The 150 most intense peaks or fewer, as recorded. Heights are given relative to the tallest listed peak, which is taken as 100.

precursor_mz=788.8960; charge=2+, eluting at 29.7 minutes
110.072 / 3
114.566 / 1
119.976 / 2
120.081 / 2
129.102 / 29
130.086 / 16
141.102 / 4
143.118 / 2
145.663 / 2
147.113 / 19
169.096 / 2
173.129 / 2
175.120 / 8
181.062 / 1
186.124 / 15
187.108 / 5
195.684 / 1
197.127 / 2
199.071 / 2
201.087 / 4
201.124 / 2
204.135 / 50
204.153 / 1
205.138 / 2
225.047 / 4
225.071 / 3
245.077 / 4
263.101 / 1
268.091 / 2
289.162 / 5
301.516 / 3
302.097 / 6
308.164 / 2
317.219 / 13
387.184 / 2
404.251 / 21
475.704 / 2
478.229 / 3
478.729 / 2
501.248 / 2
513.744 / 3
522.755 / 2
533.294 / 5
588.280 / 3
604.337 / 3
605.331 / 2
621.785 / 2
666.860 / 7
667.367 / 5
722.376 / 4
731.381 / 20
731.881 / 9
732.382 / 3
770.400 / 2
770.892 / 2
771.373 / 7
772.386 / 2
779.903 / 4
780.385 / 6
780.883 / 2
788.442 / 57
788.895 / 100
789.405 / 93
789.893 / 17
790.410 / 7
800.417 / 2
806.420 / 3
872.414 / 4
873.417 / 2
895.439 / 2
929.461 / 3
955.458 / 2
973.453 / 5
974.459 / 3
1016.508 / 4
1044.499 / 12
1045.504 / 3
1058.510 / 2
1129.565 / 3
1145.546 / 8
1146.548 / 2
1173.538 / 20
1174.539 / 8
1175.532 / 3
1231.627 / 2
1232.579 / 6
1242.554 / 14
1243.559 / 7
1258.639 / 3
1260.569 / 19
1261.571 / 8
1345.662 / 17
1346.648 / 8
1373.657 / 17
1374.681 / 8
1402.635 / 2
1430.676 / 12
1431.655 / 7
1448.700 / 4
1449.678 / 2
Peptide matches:
* DEGIRAETTAESLGK (confidence 0.99)
Monoisotopic mass: 1575.7740 Da
Mass error: +2.2 ppm
Share of listed intensity explained: 63%
Backbone bonds with an ion: 11 of 14
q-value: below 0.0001
Observed mass: 1575.777 Da
Order taken from the database: I4-E7
Matched peaks: prec++ at 788.895, y2 at 204.135, y1-H2O at 129.102, y4 at 404.251, y14++ at 731.381, b11 at 1173.538, b12 at 1260.569, y1 at 147.113, b13 at 1373.657, a13 at 1345.662, y1-NH3 at 130.086, y2-H2O at 186.124, b12-H2O at 1242.554, y3 at 317.219, b14 at 1430.676, b10 at 1044.499, y14++ 13C at 731.881, b11 13C at 1174.539, a11 at 1145.546, b12 13C at 1261.571, y13++ at 666.860, b12-H2O 13C at 1243.559, prec-NH3++ at 780.385, a12 at 1232.579, b3 at 302.097, y2-NH3 at 187.108, y13++ 13C at 667.367, y5 at 533.294, b9 at 973.453, b8 at 872.414, b2 at 245.077, a10 at 1016.508, y14-H2O++ at 722.376, int(AE) at 201.087, y6 at 604.337, b10 13C at 1045.504, b10-H2O++ at 513.744, b9-H2O++ at 478.229, y8 at 806.420, y14++ 13C2 at 732.382, b9 13C at 974.459, a11 13C at 1146.548, b12-H2O++ at 621.785, int(SL) at 201.124, y2 13C at 205.138, b10++ at 522.755, int(SL-CO) at 173.129, b8 13C at 873.417, b9-H2O++ 13C at 478.729, prec-NH3++ 13C at 780.883

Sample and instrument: This one is from Streptomyces peucetius subsp. caesius. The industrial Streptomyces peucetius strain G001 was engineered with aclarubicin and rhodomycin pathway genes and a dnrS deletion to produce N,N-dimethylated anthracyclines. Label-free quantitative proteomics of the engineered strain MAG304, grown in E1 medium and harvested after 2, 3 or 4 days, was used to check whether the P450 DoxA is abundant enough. The proteins were cleaved with trypsin. Instrument used: Q Exactive HF. Fragmentation used: HCD.